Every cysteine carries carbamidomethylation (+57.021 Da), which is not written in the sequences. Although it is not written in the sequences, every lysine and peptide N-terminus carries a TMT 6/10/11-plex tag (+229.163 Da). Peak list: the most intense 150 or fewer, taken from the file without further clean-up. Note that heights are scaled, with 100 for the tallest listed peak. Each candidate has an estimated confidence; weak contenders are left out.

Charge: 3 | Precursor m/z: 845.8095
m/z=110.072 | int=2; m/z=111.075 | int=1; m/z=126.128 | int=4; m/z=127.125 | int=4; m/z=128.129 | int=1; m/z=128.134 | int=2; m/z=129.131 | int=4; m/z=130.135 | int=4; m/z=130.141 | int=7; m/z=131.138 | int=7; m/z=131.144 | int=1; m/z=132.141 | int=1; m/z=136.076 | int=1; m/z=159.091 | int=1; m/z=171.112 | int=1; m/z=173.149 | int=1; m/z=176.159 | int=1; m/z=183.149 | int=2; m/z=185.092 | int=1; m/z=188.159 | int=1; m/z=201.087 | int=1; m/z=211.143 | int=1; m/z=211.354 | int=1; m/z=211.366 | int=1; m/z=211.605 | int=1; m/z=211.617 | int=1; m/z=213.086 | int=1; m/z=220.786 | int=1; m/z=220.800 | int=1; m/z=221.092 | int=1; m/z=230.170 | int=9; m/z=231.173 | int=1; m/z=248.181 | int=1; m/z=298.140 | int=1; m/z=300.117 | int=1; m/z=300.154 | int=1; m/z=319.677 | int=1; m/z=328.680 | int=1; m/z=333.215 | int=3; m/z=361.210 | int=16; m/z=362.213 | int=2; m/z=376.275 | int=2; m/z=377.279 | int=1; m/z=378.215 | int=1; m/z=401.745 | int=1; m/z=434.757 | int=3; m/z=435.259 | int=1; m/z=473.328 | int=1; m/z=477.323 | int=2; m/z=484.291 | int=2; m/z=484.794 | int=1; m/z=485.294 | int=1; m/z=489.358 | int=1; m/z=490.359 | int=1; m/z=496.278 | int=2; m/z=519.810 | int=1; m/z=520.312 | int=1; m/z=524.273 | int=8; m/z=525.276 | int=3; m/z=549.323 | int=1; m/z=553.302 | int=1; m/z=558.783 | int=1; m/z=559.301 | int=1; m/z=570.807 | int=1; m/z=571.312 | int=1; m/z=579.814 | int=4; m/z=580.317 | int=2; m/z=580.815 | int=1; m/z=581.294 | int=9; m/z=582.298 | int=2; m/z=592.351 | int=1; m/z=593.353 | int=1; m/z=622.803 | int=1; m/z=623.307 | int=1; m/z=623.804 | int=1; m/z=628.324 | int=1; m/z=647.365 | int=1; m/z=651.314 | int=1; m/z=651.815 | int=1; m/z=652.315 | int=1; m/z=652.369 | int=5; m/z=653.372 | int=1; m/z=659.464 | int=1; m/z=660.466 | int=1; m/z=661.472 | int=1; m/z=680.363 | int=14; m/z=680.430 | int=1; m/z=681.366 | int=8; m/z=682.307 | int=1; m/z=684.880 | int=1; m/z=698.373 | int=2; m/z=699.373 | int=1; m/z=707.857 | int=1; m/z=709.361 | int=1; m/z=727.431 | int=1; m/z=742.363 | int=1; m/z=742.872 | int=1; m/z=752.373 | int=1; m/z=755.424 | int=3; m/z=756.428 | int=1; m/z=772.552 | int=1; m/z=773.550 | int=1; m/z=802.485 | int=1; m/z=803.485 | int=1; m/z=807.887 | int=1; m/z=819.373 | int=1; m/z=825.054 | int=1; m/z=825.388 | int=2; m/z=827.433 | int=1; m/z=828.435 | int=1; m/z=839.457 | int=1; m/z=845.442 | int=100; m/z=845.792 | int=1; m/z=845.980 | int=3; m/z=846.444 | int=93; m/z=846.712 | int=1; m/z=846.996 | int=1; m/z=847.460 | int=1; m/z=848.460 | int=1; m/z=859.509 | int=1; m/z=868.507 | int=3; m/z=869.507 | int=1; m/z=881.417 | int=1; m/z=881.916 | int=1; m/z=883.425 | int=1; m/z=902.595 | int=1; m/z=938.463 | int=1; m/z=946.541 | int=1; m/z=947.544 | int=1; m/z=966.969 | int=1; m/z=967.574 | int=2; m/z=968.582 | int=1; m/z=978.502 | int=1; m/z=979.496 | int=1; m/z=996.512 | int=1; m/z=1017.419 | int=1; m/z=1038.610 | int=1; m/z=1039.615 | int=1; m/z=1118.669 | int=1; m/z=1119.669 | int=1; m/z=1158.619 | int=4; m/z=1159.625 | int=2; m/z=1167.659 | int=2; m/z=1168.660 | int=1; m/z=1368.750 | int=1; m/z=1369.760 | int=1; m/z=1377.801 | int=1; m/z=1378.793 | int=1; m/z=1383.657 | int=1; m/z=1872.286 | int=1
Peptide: NGASPVLVAEPIPDSGPLDTK (confidence 0.99)
Modified residues: only the fixed ones; Chemical formula: C107[13C]8H189N25[15N]2O36; Mass error: +2.7 ppm; Explained intensity: 21%; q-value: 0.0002
Peak labels:
126.128,reporter
127.125,reporter
128.129,reporter
128.134,reporter
129.131,reporter
130.135,reporter
130.141,reporter
131.138,reporter
131.144,reporter
132.141,reporter isotope
230.170,tag ion
231.173,tag ion isotope
298.140,int. AEP
300.117,int. PDS
300.154,int. VAE
376.275,y1
377.279,y1 isotope
401.745,y5++
477.323,y2
559.301,b4
570.807,y9-H2O++
571.312,y9-H2O++ isotope
579.814,y9++
580.317,y9++ isotope
580.815,y9++ 2nd isotope
592.351,y3
593.353,y3 isotope
684.880,y11++
727.431,a6
755.424,b6
756.428,b6 isotope
802.485,y5
803.485,y5 isotope
859.509,y6
868.507,b7
869.507,b7 isotope
946.541,y7
947.544,y7 isotope
967.574,b8
968.582,b8 isotope
1038.610,b9
1039.615,b9 isotope
1158.619,y9
1159.625,y9 isotope
1167.659,b10
1168.660,b10 isotope
1368.750,y11
1369.760,y11 isotope
1377.801,b12
1378.793,b12 isotope
Likely co-fragmented peptide: MM[Oxidation]DFLLLCNHCDNPPCVR/3 at m/z 846.39, with y5 628.324, y6 742.363, b5 883.425, b6 996.512, y8 1017.419, b9 1383.657

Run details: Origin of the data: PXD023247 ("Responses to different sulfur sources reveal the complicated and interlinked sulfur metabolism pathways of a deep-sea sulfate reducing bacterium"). Species: Oceanidesulfovibrio marinus. Conditions of this sample: run type: fraction series; strain: CS1; material: cells. The proteins had been digested by trypsin. Precursors were fragmented using HCD; instrument: Q Exactive Plus.